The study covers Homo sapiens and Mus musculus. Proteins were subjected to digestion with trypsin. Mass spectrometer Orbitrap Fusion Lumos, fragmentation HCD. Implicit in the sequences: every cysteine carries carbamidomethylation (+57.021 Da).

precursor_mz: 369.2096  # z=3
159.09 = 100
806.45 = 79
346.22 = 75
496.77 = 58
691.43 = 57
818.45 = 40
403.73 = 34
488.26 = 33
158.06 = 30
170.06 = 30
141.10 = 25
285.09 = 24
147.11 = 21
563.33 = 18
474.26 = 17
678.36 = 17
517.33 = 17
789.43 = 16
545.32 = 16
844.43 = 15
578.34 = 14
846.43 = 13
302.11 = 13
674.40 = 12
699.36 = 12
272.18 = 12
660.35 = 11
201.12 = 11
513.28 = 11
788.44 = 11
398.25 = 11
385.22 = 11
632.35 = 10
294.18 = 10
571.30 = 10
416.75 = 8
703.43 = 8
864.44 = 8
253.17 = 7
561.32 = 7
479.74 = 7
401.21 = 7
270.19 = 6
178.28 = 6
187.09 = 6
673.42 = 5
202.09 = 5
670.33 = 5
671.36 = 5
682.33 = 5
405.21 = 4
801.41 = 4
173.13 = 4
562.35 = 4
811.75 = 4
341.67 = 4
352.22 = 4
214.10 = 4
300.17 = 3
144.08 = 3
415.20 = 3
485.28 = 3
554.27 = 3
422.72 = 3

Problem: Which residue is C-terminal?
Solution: K, lysine.

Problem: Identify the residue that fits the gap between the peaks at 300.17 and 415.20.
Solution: Gap of 115.03 observed, consistent with residue mass 115.03 for aspartate (D).

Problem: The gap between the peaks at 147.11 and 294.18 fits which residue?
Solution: The match is phenylalanine (F): gap 147.07, residue mass 147.07.

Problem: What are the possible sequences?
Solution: IWDLRQFK
ID confidence: 99%

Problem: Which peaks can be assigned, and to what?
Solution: y1+ = 147.11; y2+ = 294.18; y4+ = 578.34; y5+ = 691.43; y5++ = 346.22; y6+ = 806.45; y6++ = 403.73; y7++ = 496.77; b2+ = 300.17; b3+ = 415.20; y3-NH3+ = 405.21; y4-NH3+ = 561.32; y5-NH3+ = 674.40; y6-H2O+ = 788.44; y6-NH3+ = 789.43; y7-NH3++ = 488.26; a2+ = 272.18; internal LR = 270.19; internal WD = 302.11; internal DLR = 385.22; internal LRQ = 398.25; internal DLRQ = 513.28; internal LRQF = 545.32; internal WDLR = 571.30; immonium W = 159.09

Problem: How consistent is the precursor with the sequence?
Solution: The theoretical value, m/z 369.2099, yields a relative error of -0.9 ppm.